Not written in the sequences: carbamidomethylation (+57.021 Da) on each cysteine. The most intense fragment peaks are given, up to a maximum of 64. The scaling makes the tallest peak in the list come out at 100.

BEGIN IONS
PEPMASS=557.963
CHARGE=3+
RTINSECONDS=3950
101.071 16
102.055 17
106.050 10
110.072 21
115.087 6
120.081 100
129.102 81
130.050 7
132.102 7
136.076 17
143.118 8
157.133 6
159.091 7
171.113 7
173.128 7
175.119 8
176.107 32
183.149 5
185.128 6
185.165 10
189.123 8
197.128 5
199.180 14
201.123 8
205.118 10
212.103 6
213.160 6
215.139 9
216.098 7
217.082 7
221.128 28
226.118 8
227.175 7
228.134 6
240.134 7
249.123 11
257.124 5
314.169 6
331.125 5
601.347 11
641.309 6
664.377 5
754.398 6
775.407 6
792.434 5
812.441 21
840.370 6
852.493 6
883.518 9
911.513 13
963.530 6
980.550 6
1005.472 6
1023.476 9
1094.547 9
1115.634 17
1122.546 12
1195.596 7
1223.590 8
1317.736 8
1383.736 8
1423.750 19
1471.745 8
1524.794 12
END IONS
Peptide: FTDSQLQEGKHVIGL (prob. 90%)
Monoisotopic mass: 1670.8628 Da
Cleavages seen: 6 of 14
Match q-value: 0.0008
Taxon: Mus musculus
Observed mass: 1670.867 Da
Assigned peaks: y1 at 132.102, y2 at 189.123, y8 at 852.493, y9 at 980.550, y13 at 1423.750, y14 at 1524.794, b2 at 249.123, y2-H2O at 171.113, y9-NH3 at 963.530, a2 at 221.128, DSQ internal at 331.125, immonium Q at 101.071, immonium E at 102.055, immonium H at 110.072, immonium F at 120.081

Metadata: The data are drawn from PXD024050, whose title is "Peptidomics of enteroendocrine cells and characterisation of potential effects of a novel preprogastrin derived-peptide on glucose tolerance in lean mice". In terms of species, the sample is from Mus musculus. Measurement was carried out with no protease digestion. The peptides were measured on Q Exactive.